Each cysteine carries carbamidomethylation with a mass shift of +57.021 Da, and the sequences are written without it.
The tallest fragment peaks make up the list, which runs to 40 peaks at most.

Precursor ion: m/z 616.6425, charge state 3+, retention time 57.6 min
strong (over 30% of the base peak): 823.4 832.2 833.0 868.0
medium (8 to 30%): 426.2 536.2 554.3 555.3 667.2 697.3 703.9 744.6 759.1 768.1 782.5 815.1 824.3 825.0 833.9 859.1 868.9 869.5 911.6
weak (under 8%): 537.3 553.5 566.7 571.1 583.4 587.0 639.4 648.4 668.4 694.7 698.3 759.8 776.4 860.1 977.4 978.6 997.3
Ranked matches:
1. IAEQEHTQEDLQQLR[Label:13C(6)15N(4)] [very strong, 99%]
Mods: a heavy SILAC label on R15
Calculated mass: 1846.9049 Da
Precursor mass error: +0.4 ppm
Backbone bonds with an ion: 8 of 14
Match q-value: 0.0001
Protein match: Microtubule-actin cross-linking factor 1, isoforms 1/2/3/4/5 (MACF1, Q9UPN3)
Organism: Homo sapiens
Measured neutral mass: 1846.906 Da
Order not fixed by the main ion series: A2-E3, E5-Q8, Q13-R15
Explained peaks: y3 at 426.2, y4 at 554.3, y5 at 667.2, y6 at 782.5, y7 at 911.6, y11(2+) at 703.9, y12(2+) at 768.1, y14(2+) at 868.0, y14-H2O(2+) at 859.1, b14-H2O(2+) or y13-H2O(2+) at 823.4, y13(2+) or b14(2+) at 832.2

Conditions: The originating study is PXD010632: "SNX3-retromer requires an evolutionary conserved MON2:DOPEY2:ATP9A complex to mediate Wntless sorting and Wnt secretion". Taxonomy: Homo sapiens. The study identifies interaction partners of the retromer-associated sorting nexin SNX3 in human cells to understand how SNX3-retromer sorts the Wnt chaperone Wntless. GFP, GFP-SNX3 and GFP-SNX12 expressing RPE-1 cells were SILAC-labelled, immunoisolated with GFP traps, pooled and analysed together in one multiplexed LC-MS/MS dataset. Cleavage enzyme: trypsin. Setup: LTQ Orbitrap Velos, CID. Fragments were measured at unit resolution, so match them within 0.5 m/z.